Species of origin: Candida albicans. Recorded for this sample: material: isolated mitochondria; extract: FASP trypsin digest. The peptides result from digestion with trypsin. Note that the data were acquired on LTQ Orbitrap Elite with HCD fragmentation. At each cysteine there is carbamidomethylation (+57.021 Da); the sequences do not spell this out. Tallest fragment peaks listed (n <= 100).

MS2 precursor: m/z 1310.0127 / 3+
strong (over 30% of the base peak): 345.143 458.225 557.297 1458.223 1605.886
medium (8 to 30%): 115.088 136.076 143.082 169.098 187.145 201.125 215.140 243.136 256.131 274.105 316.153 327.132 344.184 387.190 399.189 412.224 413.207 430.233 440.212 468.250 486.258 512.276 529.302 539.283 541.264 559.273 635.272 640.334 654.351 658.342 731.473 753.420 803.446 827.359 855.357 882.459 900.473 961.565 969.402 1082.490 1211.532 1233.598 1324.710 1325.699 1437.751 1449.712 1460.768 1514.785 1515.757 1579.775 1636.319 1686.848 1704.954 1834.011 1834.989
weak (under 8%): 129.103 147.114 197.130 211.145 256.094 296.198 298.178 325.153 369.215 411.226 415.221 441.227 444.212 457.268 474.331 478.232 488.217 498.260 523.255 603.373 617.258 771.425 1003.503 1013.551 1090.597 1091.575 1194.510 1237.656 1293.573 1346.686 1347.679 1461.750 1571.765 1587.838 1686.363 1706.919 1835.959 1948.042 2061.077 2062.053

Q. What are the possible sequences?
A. AASDLVTIELPASSYEGYNLEVPALSFETEKETLLK
Certainty: 99%

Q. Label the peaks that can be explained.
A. y1 = 147.11, y3²⁺ = 187.15, y4 = 474.33, y5 = 603.37, y6 = 731.47, y8 = 961.57, y9 = 1090.60, y11 = 1324.71, y14 = 1605.89, y14²⁺ = 803.45, y15 = 1704.95, y16 = 1834.01, y26²⁺ = 1458.22, y27²⁺ = 1514.79, y30²⁺ = 1686.36, b2 = 143.08, b4 = 345.14, b5 = 458.23, b6 = 557.30, b7 = 658.34, b8 = 771.43, b9 = 900.47, b10 = 1013.55, y1-H2O = 129.10, y11-NH3²⁺ = 654.35, y26-NH3²⁺ = 1449.71, b4-H2O = 327.13, b5-H2O = 440.21, b6-H2O = 539.28, b7-H2O = 640.33, b8-H2O = 753.42, b9-H2O = 882.46, b17-H2O = 1686.85, a2 = 115.09, a5 = 430.23, a6 = 529.30, internal-PA = 169.10, internal-VP = 197.13, internal-VT = 201.13, internal-LP = 211.15, internal-TI = 215.14, internal-IE = 243.14, internal-ASD-H2O = 256.09, internal-PAS = 256.13, internal-ASD = 274.11, internal-SDL = 316.15, internal-TIE = 344.18, internal-LPAS = 369.22, internal-EKE = 387.19, internal-ELPA = 411.23, internal-SDLV = 415.22, internal-TIEL = 457.27, internal-PASSYE = 635.27, imm(Y) = 136.08

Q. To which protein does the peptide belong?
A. Pyruvate dehydrogenase E1 component subunit alpha (PDA1, Q5A0Z9), residues 28 to 63.

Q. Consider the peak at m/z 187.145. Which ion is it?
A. m/z 187.145 is labelled y3²⁺, which refers to the last 3 residues (LLK), charge 2+.

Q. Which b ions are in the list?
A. b2, b4, b5, b6, b7, b8, b9 and b10.

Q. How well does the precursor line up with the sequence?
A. The theoretical value, m/z 1310.0049, yields a relative error of +6.0 ppm.